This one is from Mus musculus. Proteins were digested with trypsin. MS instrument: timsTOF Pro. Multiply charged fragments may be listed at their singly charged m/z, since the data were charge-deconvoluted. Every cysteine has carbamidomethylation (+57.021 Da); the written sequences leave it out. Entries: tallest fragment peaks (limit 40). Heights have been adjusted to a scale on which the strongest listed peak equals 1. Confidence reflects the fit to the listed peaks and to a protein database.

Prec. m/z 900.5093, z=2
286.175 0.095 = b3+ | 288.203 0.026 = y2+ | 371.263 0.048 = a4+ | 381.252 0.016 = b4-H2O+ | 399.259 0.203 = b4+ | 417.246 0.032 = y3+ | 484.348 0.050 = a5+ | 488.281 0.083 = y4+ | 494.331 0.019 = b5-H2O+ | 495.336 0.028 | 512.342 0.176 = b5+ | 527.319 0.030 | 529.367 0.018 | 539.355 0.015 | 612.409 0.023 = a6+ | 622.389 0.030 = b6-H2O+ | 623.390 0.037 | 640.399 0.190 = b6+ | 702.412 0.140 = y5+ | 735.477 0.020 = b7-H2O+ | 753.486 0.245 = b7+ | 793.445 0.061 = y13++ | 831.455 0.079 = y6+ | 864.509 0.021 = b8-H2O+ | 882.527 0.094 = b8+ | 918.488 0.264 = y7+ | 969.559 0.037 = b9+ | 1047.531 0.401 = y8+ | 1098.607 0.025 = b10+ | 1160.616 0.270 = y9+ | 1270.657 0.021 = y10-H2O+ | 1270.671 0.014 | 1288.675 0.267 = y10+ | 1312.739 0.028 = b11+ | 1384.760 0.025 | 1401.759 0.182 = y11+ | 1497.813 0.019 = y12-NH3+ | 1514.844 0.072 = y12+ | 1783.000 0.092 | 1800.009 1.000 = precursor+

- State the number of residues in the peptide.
  It has 15 residues.

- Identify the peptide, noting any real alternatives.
  TLAILQIESEK[+86.0368]AELR - 90%

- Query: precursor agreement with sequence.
  Compared with the calculated m/z (900.5093), the error amounts to 0.0 ppm.

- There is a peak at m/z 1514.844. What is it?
  It is y12+ at m/z 1514.844: the last 12 residues (ILQIESEKAELR), charge 1+.

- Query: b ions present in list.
  b3, b4, b5, b6, b7, b8, b9, b10 and b11.